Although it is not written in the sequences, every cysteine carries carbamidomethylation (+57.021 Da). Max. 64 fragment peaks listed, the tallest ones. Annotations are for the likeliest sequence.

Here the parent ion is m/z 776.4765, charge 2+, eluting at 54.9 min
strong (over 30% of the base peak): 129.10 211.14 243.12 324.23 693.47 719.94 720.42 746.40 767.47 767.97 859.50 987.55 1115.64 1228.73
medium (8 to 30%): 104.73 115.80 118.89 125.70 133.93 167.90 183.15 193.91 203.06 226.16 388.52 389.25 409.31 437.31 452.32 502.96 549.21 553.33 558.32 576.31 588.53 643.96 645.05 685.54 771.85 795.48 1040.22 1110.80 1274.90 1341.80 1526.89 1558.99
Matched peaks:
y3 +TIR: 389.25
y6 +LED: 746.40
y7 +I: 859.50
y8 +Q: 987.55
y9 +K: 1115.64
y9++: 558.32
y10 +L: 1228.73
y11 +L: 1341.80
y12++ +P: 719.94
b2 +LP: 211.14
b3 +L: 324.23
b4 +L: 437.31
b6 +KQ: 693.47
a2: 183.15
a4: 409.31
prec-H2O++: 767.47
prec-NH3++: 767.97
PLLK internal: 452.32
Call: LPLLKQILEDTIR 99%
Monoisotopic mass: 1550.9396 Da
Share of listed intensity explained: 55%
Bonds covered: 8 of 12

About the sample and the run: Fragmentation used: HCD. Origin: chemical peptide synthesis.